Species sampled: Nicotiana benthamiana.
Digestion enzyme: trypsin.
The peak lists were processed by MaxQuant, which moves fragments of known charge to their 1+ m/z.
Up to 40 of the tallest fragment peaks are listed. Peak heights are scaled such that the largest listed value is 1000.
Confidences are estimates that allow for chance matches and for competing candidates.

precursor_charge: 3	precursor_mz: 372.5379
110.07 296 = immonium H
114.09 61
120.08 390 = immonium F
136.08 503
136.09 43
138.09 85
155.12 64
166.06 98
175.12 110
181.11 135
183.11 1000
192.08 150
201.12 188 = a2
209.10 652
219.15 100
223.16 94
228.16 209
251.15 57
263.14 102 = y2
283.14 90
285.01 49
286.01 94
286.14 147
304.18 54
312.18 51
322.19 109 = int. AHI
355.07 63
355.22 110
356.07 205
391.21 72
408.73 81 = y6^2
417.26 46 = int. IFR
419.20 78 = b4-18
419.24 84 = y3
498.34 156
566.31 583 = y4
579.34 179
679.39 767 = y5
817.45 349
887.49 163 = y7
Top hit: EVAHIFRPF (prob. 0.99)
Elemental formula: C54H78N14O12; Matched intensity: 37%; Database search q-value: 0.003; Neutral mass: 1114.592 Da; Specificity: one end was not made by the enzyme